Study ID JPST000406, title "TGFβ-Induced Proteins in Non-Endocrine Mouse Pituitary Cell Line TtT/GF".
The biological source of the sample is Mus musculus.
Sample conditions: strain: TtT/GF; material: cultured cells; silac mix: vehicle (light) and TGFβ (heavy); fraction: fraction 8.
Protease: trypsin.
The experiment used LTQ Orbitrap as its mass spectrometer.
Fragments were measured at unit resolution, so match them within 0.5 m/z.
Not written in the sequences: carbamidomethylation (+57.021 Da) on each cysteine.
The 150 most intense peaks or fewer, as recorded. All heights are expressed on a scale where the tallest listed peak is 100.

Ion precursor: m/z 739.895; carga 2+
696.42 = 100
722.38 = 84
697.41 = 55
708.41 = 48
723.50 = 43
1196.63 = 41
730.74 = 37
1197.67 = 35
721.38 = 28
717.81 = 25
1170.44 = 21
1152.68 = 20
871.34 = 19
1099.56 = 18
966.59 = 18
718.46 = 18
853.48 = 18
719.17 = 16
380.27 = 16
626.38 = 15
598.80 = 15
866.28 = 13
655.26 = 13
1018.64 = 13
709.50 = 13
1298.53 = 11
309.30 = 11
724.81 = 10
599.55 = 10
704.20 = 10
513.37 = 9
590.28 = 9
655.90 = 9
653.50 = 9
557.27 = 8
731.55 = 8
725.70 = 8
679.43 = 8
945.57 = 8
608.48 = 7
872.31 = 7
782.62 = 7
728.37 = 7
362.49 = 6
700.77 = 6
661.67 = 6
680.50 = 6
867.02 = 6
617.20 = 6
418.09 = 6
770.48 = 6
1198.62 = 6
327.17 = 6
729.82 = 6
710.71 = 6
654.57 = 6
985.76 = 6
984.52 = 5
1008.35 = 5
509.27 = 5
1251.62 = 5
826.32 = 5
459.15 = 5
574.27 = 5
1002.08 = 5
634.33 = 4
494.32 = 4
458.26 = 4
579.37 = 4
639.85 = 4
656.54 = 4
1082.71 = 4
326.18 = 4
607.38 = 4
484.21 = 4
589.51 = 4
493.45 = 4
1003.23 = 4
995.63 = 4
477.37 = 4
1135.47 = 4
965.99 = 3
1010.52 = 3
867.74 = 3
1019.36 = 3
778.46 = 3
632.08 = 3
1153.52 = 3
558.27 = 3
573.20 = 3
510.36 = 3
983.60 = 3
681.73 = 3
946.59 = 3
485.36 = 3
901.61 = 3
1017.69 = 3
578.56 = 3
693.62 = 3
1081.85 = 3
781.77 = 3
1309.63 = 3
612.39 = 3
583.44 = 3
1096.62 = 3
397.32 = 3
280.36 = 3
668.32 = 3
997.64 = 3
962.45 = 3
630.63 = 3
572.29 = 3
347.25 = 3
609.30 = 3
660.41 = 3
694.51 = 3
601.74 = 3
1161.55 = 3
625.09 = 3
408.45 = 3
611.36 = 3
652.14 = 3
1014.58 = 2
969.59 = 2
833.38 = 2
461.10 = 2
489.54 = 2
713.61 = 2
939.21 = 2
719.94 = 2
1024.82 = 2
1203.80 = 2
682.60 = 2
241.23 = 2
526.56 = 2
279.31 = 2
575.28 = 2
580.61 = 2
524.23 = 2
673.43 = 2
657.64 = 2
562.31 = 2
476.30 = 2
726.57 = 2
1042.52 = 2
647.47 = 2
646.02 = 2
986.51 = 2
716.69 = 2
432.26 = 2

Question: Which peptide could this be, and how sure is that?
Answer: NIVWIAECIAQR[Label:13C(6)]
Certainty: 99%

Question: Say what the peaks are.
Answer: 309.30 -> y2 or b3-H2O; 327.17 -> b3; 380.27 -> y3; 476.30 -> y4-NH3; 513.37 -> b4; 626.38 -> b5; 653.50 -> y5; 679.43 -> b6-H2O; 730.74 -> p-H2O++; 853.48 -> y7; 966.59 -> y8; 1099.56 -> b9; 1152.68 -> y9; 1298.53 -> b11

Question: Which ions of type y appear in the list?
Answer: y3, y5, y7, y8 and y9.

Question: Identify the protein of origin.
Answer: V-type proton ATPase subunit d 1 (Atp6v0d1, P51863), residues 328 to 339.

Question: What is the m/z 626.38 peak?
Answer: The peak at m/z 626.38 is assigned to b5, which represents the first 5 residues (NIVWI), charge 1+.

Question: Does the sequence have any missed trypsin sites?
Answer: No site was missed.